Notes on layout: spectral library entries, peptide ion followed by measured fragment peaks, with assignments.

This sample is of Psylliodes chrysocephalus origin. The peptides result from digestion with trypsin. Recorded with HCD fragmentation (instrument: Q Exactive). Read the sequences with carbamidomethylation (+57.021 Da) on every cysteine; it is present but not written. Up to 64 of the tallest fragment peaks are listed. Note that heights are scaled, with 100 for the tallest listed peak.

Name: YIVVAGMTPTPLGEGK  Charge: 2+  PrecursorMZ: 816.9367
129.102 [11] y_1-H2O;
136.076 [27] Y immonium;
147.113 [9] y_1;
157.133 [13];
171.149 [12] int. VV-CO;
175.119 [7];
185.128 [24];
185.164 [6] int. IV-CO;
199.144 [10] int. VV;
204.134 [9] y_2;
213.160 [7] int. IV;
228.134 [5] int. VAG;
231.097 [8];
244.165 [8];
249.160 [66] a_2;
254.150 [8];
270.181 [7] int. VVA;
277.154 [100] b_2;
282.145 [43];
298.212 [24];
310.176 [32];
328.186 [10];
331.205 [5];
332.127 [7];
334.176 [8];
348.193 [7];
376.223 [62] b_3;
390.197 [11] y_4;
395.228 [95];
397.212 [7];
397.278 [7];
413.236 [5];
423.259 [17];
433.246 [6];
447.263 [13];
475.292 [13] b_4;
504.284 [6];
508.313 [31];
512.310 [6];
536.345 [7];
546.332 [5] b_5;
600.335 [49] y_6;
617.326 [6];
780.427 [5] y_8-H2O;
798.435 [59] y_8;
814.405 [20];
878.403 [41];
899.484 [28] y_9;
971.531 [5];
988.516 [5];
989.519 [5];
1007.443 [7];
1030.526 [11] y_10;
1069.531 [5] y_11-H2O;
1087.545 [60] y_11;
1117.554 [8];
1118.558 [13];
1120.529 [5];
1158.582 [53] y_12;
1171.567 [6];
1217.625 [9];
1235.556 [11];
1257.653 [28] y_13;
1356.719 [13] y_14
Chance of being right: 99%

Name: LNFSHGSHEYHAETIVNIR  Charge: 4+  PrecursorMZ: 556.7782
173.092 [14];
175.119 [26] y_1;
183.113 [50];
185.165 [23] int. IV-CO;
200.139 [22] a_2;
211.107 [30] b_2-NH3;
213.160 [34] int. IV;
218.150 [24];
219.151 [25];
225.098 [19] int. SH;
228.134 [66] b_2;
234.124 [28] int. NF-CO;
261.155 [17];
262.118 [15] int. NF;
267.134 [15];
272.105 [15];
290.116 [14];
339.208 [15];
373.152 [14];
391.164 [20];
400.715 [14];
402.245 [59] y_3;
499.302 [21];
501.314 [100] y_4;
526.798 [33] y_9 2+;
527.292 [20];
527.728 [14];
538.227 [12];
539.293 [17];
541.721 [15];
547.286 [16];
588.290 [56] y_15 3+;
590.231 [16];
598.748 [17];
608.327 [24] y_10 2+;
614.396 [44] y_5;
617.303 [59] y_16 3+;
641.773 [15];
642.266 [15];
655.291 [15] b_11 2+;
660.319 [21];
666.325 [83] y_17 3+;
669.984 [12];
692.662 [15];
693.321 [18];
698.665 [52];
699.314 [19];
704.343 [90] y_18 3+;
707.998 [43];
715.449 [70] y_6;
727.355 [18];
755.324 [20] b_13 2+;
784.888 [8] y_13 2+;
796.848 [27] b_14-H2O 2+;
800.426 [31];
813.408 [74] y_14 2+;
844.491 [68] y_7;
865.405 [17];
872.490 [13];
881.931 [27] y_15 2+;
901.470 [19];
915.525 [78] y_8;
925.454 [25] y_16 2+;
1052.572 [19] y_9
Chance of being right: 99%

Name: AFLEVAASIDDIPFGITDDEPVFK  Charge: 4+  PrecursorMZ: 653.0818
191.118 [44] a_2;
197.128 [9] y_3 2+;
201.087 [17];
201.122 [26] int. SI;
217.082 [15] int. TD;
217.134 [40] int. PF-CO;
219.113 [41] b_2;
229.118 [9] int. EV;
243.134 [24] int. LE;
245.129 [40] int. PF;
261.156 [20];
263.143 [32];
272.175 [14];
294.181 [40] y_2;
299.124 [17];
300.171 [33];
301.114 [9];
302.149 [67] int. PFG;
305.100 [12];
313.097 [16];
314.116 [9];
332.197 [16] b_3;
344.145 [21] int. IDD;
356.145 [44];
371.137 [34];
374.241 [15];
387.238 [23];
389.093 [37];
413.245 [14];
459.263 [33];
460.168 [13];
461.240 [29] b_4;
490.303 [71] y_4;
519.206 [16];
556.312 [16];
560.312 [34] b_5;
619.338 [19] y_5;
631.339 [25] b_6;
655.385 [32];
673.833 [15] y_12-H2O 2+;
674.415 [38];
682.840 [51] y_12 2+;
700.357 [15];
702.381 [27] b_7;
729.346 [15];
734.370 [42] y_6;
761.401 [46];
771.401 [20] b_8-H2O;
787.497 [31];
788.421 [35];
789.410 [18] b_8;
821.450 [21];
839.475 [11];
842.440 [17];
849.402 [47] y_7;
874.489 [42];
950.442 [100] y_8;
973.537 [18];
986.529 [17];
992.512 [16];
1042.516 [33];
1120.550 [43] y_10;
1267.618 [18] y_11;
1364.647 [26]
Chance of being right: 99%

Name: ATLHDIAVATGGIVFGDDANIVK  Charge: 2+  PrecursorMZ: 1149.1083
186.124 [10];
214.119 [16];
228.134 [12] int. NI;
246.181 [16] y_2;
249.159 [11];
253.093 [16] int. HD;
277.155 [13];
366.177 [17] int. LHD;
377.182 [23];
395.241 [17] a_4;
423.237 [34] b_4;
437.214 [10] int. HDIA;
473.307 [12] y_4;
520.252 [11] b_5-H2O;
538.262 [94] b_5;
544.346 [29] y_5;
590.315 [9];
609.277 [8];
615.347 [9];
623.352 [27] a_6;
633.338 [14] b_6-H2O;
651.347 [96] b_6;
659.373 [26] y_6;
661.349 [12];
694.388 [9] a_7;
704.373 [13] b_7-H2O;
708.353 [15];
722.383 [100] b_7;
793.457 [11] a_8;
803.444 [11] b_8-H2O;
821.451 [88] b_8;
831.423 [27] y_8;
832.400 [11];
839.466 [14];
889.465 [12];
890.440 [10];
892.489 [47] b_9;
975.529 [14] b_10-H2O;
976.971 [23];
978.488 [36] y_9;
993.537 [23] b_10;
1006.521 [21] y_20 2+;
1021.533 [14];
1077.555 [31] y_10;
1107.577 [15] b_12;
1140.112 [19] prec-H2O 2+;
1140.597 [16] prec-NH3 2+;
1218.619 [13];
1220.658 [24] b_13;
1247.663 [18] y_12;
1304.685 [52] y_13;
1319.733 [23] b_14;
1331.693 [10];
1405.730 [56] y_14;
1466.800 [11] b_15;
1476.768 [89] y_15;
1575.838 [48] y_16;
1584.865 [19];
1634.815 [9];
1646.875 [63] y_17;
1735.860 [17] b_18-H2O;
1759.960 [20] y_18;
1874.996 [22] y_19;
1875.975 [15]
Chance of being right: 99%

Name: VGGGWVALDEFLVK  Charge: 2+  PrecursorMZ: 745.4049
110.072 [6];
120.081 [14] F immonium;
129.102 [17] a_2;
130.086 [9] y_1-NH3;
136.076 [15];
147.113 [21] y_1;
157.097 [14] b_2;
159.092 [37] W immonium;
169.097 [6];
171.149 [30];
185.165 [34] int. LV-CO;
187.087 [6];
199.144 [15];
213.160 [10] int. LV;
214.119 [10] b_3;
223.108 [21];
243.145 [8] a_4;
244.112 [12];
244.166 [26];
245.076 [5] int. DE;
246.181 [15] y_2;
251.100 [5];
258.161 [9] int. WV-CO;
271.140 [14] b_4;
286.156 [7] int. WV;
298.151 [23];
301.129 [17] int. GGW;
325.188 [7];
330.155 [29];
357.250 [13];
358.151 [39] int. GGGW;
359.264 [14] y_3;
379.206 [6];
389.171 [8];
392.144 [11] int. DEF;
412.197 [13];
429.226 [61] a_5;
457.219 [54] b_5;
458.296 [7];
500.264 [7];
505.230 [12] int. LDEF;
506.333 [13] y_4;
511.265 [12];
528.293 [18] a_6;
556.288 [16] b_6;
576.264 [12];
604.299 [7];
627.326 [6] b_7;
635.376 [15] y_5;
675.333 [9];
689.350 [11];
750.403 [22] y_6;
786.480 [5];
788.414 [9];
863.487 [33] y_7;
934.524 [100] y_8;
984.474 [6] b_10;
1033.593 [59] y_9;
1063.497 [6];
1113.512 [6];
1162.661 [6];
1219.663 [8] y_10;
1291.707 [13];
1390.738 [11] y_13
Chance of being right: 99%

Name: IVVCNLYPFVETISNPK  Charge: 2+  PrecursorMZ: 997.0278
185.165 [14] a_2;
213.160 [26] b_2;
228.134 [4] int. NL;
244.165 [9] y_2;
260.107 [9] int. VC;
261.090 [10];
275.081 [12] int. CN;
312.228 [9] b_3;
358.209 [4] y_3;
374.147 [11] int. VCN;
388.165 [22] int. CNL;
391.199 [3] int. NLY;
392.131 [10];
445.241 [11] y_4;
459.237 [4];
472.261 [3] b_4;
473.240 [6] int. PFVE;
478.267 [5];
487.234 [15] int. VCNL;
506.205 [3];
541.282 [4];
551.227 [6] int. CNLY;
556.279 [4];
558.321 [5] y_5;
569.275 [8] b_5-NH3;
574.289 [3] int. PFVET;
583.291 [4];
586.304 [10] b_5;
600.318 [5];
605.274 [4];
633.271 [3];
650.298 [5];
654.368 [4];
659.374 [8] y_6;
669.360 [4];
671.394 [3] a_6;
682.361 [6] b_6-NH3;
687.376 [3] int. PFVETI;
699.387 [10] b_6;
746.356 [4];
763.382 [3];
782.396 [35];
788.414 [8] y_7;
817.433 [3];
845.422 [4] b_7-NH3;
862.455 [3] b_7;
870.438 [3];
887.484 [4] y_8;
888.449 [5];
1034.550 [4] y_9;
1114.591 [3];
1131.605 [100] y_10;
1133.596 [3];
1141.604 [6];
1198.631 [12];
1294.668 [42] y_11;
1327.671 [6];
1407.752 [9] y_12;
1466.745 [4];
1490.735 [6];
1521.798 [10] y_13;
1563.789 [8];
1681.824 [8] y_14;
1780.886 [3] y_15
Chance of being right: 99%